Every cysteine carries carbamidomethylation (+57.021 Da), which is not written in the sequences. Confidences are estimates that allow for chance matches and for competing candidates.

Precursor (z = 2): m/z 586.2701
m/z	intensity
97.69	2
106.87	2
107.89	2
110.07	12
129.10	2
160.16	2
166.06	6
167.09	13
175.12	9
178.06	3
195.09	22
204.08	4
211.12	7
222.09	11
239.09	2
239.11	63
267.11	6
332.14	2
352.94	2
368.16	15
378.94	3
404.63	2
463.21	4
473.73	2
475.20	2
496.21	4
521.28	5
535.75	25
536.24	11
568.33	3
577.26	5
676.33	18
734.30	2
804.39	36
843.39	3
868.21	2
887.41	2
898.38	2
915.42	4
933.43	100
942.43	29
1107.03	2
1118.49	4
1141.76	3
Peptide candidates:
1. THEQT(fo)TAAER (prob. 0.45)
2. THEQTT(fo)AAER (prob. 0.40)
Assignments for the first candidate: immonium H = 110.07; y1 = 175.12; a2 = 211.12; b2 = 239.11; internal-HE = 267.11; b3 = 368.16; y9²⁺ = 535.75; precursor-H2O²⁺ = 577.26; y6 = 676.33; y7 = 804.39; y8-H2O = 915.42; y8 = 933.43

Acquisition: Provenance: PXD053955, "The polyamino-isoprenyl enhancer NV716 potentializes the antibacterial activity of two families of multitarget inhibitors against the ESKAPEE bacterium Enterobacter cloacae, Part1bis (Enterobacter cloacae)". The sample was obtained from Enterobacter cloacae. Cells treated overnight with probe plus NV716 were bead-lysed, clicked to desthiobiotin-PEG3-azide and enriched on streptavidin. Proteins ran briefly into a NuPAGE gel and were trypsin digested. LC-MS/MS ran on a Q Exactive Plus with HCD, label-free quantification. The sample: strain: ATCC 23355; material: cell lysate; extract: streptavidin enrichment of click-labelled proteins. Digestion enzyme: trypsin. The measurements were made on Q Exactive Plus. The software merged each recognised isotope cluster into one peak at charge 1.